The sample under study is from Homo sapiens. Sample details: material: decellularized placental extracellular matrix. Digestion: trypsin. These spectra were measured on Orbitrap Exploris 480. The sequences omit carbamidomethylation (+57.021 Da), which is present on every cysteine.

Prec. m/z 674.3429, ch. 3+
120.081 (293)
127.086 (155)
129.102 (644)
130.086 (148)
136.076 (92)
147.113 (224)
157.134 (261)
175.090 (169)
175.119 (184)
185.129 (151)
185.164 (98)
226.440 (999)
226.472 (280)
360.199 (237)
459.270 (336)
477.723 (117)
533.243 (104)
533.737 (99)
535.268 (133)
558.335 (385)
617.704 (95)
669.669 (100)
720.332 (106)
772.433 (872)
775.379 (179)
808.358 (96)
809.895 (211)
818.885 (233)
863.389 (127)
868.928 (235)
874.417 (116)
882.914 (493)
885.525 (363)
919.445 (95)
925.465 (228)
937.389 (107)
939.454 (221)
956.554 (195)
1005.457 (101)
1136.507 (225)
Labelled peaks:
  120.08 immonium F
  175.09 a2
  175.12 y1
  360.20 y3
  459.27 y4
  533.24 b10²⁺
  535.27 b5
  558.34 y5
  772.43 y7
  808.36 b8
  885.53 y8
  956.55 y9
  1136.51 b11
Best match: AMKGFGTDEQAIVDVVANR
Confidence in the match: very high
Elemental formula: C86H141N25O29S | Matched intensity: 38% | Cleavages seen: 9 of 18 | From protein: Annexin A7 (ANXA7, P20073) | Position in protein: 197-215 | Organism: Homo sapiens | Precursor neutral mass: 2020.007 Da | Residues the ladder does not order: A1-F5, G6-D8, E9-Q10, V13-D14, A17-N18